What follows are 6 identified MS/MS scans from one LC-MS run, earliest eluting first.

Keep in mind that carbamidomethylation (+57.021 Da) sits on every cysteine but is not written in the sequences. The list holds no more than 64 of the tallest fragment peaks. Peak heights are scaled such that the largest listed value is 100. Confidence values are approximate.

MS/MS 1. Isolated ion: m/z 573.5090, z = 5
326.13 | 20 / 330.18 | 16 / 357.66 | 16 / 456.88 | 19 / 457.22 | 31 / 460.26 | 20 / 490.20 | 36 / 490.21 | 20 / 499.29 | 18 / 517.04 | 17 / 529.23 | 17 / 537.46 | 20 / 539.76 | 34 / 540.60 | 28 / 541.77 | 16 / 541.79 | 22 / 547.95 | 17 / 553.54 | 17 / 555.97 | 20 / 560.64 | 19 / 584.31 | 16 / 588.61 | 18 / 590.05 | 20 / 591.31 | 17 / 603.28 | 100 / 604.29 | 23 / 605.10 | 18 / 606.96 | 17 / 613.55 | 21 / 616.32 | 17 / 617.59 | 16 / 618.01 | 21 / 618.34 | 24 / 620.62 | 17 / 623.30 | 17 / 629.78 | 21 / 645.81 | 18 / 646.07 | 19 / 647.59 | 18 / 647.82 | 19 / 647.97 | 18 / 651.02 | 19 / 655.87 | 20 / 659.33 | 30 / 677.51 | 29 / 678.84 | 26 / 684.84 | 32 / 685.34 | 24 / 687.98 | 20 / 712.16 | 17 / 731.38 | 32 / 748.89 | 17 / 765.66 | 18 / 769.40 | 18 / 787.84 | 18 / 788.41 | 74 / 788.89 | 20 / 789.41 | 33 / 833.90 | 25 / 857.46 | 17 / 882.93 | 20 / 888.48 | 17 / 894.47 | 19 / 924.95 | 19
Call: VLAKTLRM[Oxidation]SGGDHLHSGTVVGKLEGER, fairly confident, 90%
Modified residues: oxidation on M8
Molecular formula: C121H207N39O39S
Calculated monoisotopic mass: 2862.5134 Da
Mass error: -1.7 ppm
Observed mass: 2862.509 Da
Peak identities: 457.22 = y13+++, 490.20 = y4+, 537.46 = b10++, 603.28 = y5+, 604.29 = y5+ isotope, 623.30 = b12++, 684.84 = y13++, 731.38 = y6+, 788.41 = y7+

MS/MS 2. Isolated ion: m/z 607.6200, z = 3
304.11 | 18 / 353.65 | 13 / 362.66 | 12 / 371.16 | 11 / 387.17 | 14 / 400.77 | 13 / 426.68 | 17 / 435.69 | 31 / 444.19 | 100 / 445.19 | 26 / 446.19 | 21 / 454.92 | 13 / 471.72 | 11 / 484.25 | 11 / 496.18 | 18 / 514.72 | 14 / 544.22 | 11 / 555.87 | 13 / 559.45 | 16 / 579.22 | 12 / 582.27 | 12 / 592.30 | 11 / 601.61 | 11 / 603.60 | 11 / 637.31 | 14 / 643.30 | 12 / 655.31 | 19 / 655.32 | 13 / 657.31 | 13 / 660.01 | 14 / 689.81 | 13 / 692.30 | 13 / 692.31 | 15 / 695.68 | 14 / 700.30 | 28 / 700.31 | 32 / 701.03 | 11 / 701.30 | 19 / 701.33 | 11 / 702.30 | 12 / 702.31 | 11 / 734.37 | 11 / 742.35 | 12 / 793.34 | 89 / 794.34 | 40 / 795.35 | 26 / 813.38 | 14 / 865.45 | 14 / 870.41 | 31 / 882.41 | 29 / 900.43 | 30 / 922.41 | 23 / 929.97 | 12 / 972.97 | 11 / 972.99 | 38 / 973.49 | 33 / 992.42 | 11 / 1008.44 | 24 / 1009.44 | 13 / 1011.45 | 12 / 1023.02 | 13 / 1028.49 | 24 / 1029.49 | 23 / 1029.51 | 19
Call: SAPKSDNLSQWYGPDR, confident, 99%
Modified residues: none
Molecular formula: C79H117N23O27
Calculated monoisotopic mass: 1819.8489 Da
Mass error: -5.9 ppm
Observed mass: 1819.838 Da
Peak identities: 387.17 = y3+, 444.19 = y4+, 445.19 = y4+ isotope, 514.72 = b10++, 601.61 = prec-H2O+++, 689.81 = b12++, 700.31 = b7+, 793.34 = y6+, 794.34 = y6+ isotope, 813.38 = b8+, 882.41 = b9-H2O+, 900.43 = b9+, 1008.44 = y8+, 1009.44 = y8+ isotope, 1028.49 = b10+

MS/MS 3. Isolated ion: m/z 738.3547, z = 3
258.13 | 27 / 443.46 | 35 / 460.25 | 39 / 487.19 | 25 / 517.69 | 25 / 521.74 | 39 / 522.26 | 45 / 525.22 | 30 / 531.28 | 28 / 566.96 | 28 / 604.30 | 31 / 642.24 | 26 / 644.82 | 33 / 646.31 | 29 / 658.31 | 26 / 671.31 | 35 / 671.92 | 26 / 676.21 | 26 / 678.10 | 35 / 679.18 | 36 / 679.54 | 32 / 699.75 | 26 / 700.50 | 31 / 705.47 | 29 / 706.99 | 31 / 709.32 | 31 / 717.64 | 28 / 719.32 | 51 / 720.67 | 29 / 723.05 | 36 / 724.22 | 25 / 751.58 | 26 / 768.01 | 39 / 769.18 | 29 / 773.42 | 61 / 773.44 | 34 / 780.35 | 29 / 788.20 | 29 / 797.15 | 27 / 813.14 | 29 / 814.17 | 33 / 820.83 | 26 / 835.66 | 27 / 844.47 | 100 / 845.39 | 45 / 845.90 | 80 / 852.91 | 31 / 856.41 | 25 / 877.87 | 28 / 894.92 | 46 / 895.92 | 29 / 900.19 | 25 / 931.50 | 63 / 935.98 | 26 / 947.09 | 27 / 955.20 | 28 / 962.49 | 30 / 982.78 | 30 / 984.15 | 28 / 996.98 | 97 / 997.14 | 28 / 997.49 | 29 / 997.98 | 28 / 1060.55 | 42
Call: GYGFVHFESEESAK[GG]AAIEK, confident, 99%
Modified residues: a diglycine remnant of ubiquitin on K14
Molecular formula: C99H145N25O33
Calculated monoisotopic mass: 2212.0437 Da
Mass error: -0.6 ppm
Observed mass: 2212.042 Da
Peak identities: 258.13 = y2-H2O+, 460.25 = y4+, 531.28 = y5+, 642.24 = b11++, 720.67 = b13++, 773.42 = y6+, 780.35 = a7+, 844.47 = y7+, 845.90 = y14++, 877.87 = b15++, 894.92 = y15++, 931.50 = y8+, 996.98 = y17++, 1060.55 = y9+

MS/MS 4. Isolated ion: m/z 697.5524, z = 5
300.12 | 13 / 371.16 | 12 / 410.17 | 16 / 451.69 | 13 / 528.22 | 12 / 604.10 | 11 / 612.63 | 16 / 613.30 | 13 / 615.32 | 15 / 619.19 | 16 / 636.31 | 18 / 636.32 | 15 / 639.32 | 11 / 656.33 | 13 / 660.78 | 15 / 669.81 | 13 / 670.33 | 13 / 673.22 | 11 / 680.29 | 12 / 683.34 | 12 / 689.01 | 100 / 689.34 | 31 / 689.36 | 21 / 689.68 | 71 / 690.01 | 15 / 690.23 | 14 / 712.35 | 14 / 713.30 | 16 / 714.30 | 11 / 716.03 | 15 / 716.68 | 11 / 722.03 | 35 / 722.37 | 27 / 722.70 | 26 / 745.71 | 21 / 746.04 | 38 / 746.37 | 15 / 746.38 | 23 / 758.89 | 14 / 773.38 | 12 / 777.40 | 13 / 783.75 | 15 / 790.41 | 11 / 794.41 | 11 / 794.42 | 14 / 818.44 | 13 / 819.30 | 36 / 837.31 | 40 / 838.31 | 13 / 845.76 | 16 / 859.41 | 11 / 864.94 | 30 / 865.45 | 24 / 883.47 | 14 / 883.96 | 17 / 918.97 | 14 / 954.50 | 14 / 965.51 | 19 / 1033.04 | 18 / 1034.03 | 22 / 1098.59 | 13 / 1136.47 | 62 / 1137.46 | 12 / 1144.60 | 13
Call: SGETEDAFIADLAVGTAAGQIKTGSLSRTDRM[Oxidation]AK, fairly confident, 90%
Modified residues: oxidation on M32
Molecular formula: C145H243N43O54S
Calculated monoisotopic mass: 3482.7311 Da
Mass error: -1.6 ppm
Observed mass: 3482.726 Da
Peak identities: 619.19 = b6+, 636.31 = y5+, 689.01 = y20+++, 722.03 = y21+++, 746.04 = y22+++, 819.30 = b8-H2O+, 837.31 = b8+, 838.31 = b8+ isotope, 1033.04 = y20++, 1136.47 = b11+, 1137.46 = b11+ isotope

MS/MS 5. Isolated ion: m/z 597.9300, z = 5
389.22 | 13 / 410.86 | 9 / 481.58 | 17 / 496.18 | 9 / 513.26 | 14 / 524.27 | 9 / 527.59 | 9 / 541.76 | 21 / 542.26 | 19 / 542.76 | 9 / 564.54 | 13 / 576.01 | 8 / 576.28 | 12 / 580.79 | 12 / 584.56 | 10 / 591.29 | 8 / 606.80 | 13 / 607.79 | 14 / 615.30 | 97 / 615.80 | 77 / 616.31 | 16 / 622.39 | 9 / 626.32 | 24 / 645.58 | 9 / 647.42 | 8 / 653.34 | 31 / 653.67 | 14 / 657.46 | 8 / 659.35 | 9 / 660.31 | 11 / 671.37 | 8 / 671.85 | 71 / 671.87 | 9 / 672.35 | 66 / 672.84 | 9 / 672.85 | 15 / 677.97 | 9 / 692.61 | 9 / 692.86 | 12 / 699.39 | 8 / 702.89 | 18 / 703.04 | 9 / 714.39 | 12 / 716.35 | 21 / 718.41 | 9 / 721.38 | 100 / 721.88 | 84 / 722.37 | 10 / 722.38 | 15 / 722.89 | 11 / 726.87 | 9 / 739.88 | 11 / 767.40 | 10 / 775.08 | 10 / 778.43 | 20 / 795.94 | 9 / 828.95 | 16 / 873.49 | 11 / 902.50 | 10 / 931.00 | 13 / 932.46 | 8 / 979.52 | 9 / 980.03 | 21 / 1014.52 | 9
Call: ISQIFKIQEENTIVLFGFRTKFGGGR, fairly confident, 90%
Modified residues: none
Molecular formula: C138H217N37O37
Calculated monoisotopic mass: 2984.6236 Da
Mass error: -3.3 ppm
Observed mass: 2984.614 Da
Peak identities: 615.30 = y11++, 671.85 = y12++, 699.39 = b6-H2O+, 721.38 = y13++, 1014.52 = y18++

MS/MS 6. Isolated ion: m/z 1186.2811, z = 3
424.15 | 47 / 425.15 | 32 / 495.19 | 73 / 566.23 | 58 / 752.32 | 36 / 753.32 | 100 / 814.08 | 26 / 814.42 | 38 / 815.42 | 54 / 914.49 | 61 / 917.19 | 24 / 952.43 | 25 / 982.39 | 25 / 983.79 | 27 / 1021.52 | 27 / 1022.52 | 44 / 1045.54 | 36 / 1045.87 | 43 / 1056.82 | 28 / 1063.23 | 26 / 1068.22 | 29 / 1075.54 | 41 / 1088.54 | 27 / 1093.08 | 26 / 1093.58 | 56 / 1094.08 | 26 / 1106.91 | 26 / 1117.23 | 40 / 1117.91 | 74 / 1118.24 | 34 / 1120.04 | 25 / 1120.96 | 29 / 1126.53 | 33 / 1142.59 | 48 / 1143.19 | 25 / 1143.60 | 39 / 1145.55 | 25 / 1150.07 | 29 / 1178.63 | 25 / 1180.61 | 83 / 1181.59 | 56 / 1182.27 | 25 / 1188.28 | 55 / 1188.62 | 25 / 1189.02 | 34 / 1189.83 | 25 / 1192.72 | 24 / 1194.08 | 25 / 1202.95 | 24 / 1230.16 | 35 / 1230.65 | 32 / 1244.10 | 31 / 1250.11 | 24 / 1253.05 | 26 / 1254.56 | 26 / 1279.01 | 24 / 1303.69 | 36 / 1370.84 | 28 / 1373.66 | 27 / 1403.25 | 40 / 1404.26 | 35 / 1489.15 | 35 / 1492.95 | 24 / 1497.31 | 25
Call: HARLAMVAFLGFATAAAKTGAGATTAFSIWAASFGN, fairly confident, 90%
Modified residues: none
Molecular formula: C163H246N44O44S
Calculated monoisotopic mass: 3555.8085 Da
Mass error: +3.6 ppm
Observed mass: 3555.821 Da
Peak identities: 424.15 = y4+, 495.19 = y5+, 566.23 = y6+, 752.32 = y7+, 914.49 = b18++, 952.43 = y9+, 1045.54 = b32+++, 1093.08 = b23++, 1117.23 = y34+++, 1142.59 = b35+++, 1180.61 = prec-H2O+++, 1194.08 = b25++, 1254.56 = y12-NH3+, 1403.25 = b29++

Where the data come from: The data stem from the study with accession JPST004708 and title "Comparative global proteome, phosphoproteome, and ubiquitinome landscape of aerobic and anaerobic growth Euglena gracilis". Species of origin: Euglena gracilis. Recorded for this sample: strain: NIES-48; material: cells; treatment: aerobic; medium: nitrogen-free modified Cramer-Myers medium pH 3.5; extract: K-epsilon-GG ubiquitin remnant peptide enrichment; method: timsTOF HT, 60 min gradient, DDA. Digested with trypsin. Fragment tolerance: 0.5 m/z.